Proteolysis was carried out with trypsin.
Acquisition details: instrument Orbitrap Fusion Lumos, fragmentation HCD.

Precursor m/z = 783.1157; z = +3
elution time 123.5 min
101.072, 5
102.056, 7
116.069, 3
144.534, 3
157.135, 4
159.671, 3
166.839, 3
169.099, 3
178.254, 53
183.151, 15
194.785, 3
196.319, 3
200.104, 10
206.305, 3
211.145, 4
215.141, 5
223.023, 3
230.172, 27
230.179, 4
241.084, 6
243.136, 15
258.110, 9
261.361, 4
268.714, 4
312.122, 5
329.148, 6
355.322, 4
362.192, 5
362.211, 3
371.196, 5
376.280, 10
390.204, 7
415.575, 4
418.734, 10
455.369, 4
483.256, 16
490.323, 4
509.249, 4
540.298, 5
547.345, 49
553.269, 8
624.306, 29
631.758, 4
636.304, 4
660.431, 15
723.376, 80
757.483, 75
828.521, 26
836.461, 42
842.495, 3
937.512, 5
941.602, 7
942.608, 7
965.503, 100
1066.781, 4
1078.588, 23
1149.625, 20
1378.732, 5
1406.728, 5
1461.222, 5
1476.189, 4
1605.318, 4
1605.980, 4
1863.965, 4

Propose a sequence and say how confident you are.
[TMT6plex]-C[Carbamidomethyl]YAVLELAQELAPIGNK[TMT6plex]
Chance of being right: 0.99
Lower-ranked matches: none

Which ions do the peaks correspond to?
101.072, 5 [immonium Q]
102.056, 7 [immonium E]
116.069, 3 [?]
144.534, 3 [?]
157.135, 4 [?]
159.671, 3 [?]
166.839, 3 [?]
169.099, 3 [AP internal]
178.254, 53 [?]
183.151, 15 [PI-CO internal]
194.785, 3 [?]
196.319, 3 [?]
200.104, 10 [AQ internal]
206.305, 3 [?]
211.145, 4 [PI internal]
215.141, 5 [LE-CO internal]
223.023, 3 [?]
230.172, 27 [tag ion]
230.179, 4 [?]
241.084, 6 [?]
243.136, 15 [LE internal]
258.110, 9 [QE internal]
261.361, 4 [?]
268.714, 4 [?]
312.122, 5 [?]
329.148, 6 [AQE internal]
355.322, 4 [?]
362.192, 5 [?]
362.211, 3 [a1]
371.196, 5 [QEL internal]
376.280, 10 [y1]
390.204, 7 [b1]
415.575, 4 [?]
418.734, 10 [?]
455.369, 4 [?]
483.256, 16 [?]
490.323, 4 [y2]
509.249, 4 [?]
540.298, 5 [?]
547.345, 49 [y3]
553.269, 8 [b2]
624.306, 29 [b3]
631.758, 4 [?]
636.304, 4 [?]
660.431, 15 [y4]
723.376, 80 [b4]
757.483, 75 [y5]
828.521, 26 [y6]
836.461, 42 [b5]
842.495, 3 [?]
937.512, 5 [a6]
941.602, 7 [y7]
942.608, 7 [y7 isotope]
965.503, 100 [b6]
1066.781, 4 [?]
1078.588, 23 [b7]
1149.625, 20 [b8]
1378.732, 5 [a10]
1406.728, 5 [b10]
1461.222, 5 [?]
1476.189, 4 [?]
1605.318, 4 [?]
1605.980, 4 [?]
1863.965, 4 [?]

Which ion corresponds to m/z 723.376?
The identity of the m/z 723.376 peak is b4: the first 4 residues (CYAV), charge 1+.

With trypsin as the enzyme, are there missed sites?
Zero.

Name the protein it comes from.
Formiminotransferase-cyclodeaminase (Dhaf_3495, B8FQ52), residues 129 to 145.